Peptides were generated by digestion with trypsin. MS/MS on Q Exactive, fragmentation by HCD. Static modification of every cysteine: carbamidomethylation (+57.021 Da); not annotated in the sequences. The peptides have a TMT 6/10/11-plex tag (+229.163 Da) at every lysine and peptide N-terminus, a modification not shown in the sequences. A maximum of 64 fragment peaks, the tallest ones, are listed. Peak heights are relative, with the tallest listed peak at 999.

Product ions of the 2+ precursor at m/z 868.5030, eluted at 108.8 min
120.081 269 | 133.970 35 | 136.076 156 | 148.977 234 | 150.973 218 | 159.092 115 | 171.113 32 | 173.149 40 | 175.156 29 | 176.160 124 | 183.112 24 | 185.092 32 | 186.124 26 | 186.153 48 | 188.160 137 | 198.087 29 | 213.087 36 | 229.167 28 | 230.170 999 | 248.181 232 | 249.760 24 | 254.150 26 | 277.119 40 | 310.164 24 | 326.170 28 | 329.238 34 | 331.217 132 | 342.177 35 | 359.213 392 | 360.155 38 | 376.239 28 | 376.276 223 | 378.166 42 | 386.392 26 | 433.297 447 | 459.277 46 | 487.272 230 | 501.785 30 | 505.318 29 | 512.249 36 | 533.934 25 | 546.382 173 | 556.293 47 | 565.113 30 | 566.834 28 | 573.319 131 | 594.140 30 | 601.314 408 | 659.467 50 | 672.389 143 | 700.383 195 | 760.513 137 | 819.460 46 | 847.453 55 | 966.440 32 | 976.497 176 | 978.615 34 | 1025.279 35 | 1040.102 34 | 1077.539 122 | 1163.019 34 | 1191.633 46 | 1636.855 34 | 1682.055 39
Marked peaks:
230.170,whole tag
433.297,y2
601.314,b3
359.213,b1
120.081,F immonium
487.272,b2
376.276,y1
700.383,b4
976.497,b6
546.382,y3
672.389,a4
760.513,y5
331.217,a1
573.319,a3
1077.539,b7
847.453,b5
659.467,y4
459.277,a2
819.460,a5
378.166,FET internal
277.119,FE internal
360.155,FET-H2O internal
342.177,QNV internal
171.113,IG internal
Proposed sequence: EQNVFETLIGK
Match confidence: confident
Modifications: only the fixed ones; Elemental formula: C73[13C]8H132N16[15N]2O23; Precursor mass error: -0.4 ppm; Bonds covered: 10 of 10; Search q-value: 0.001; Residues whose order the peaks leave open: none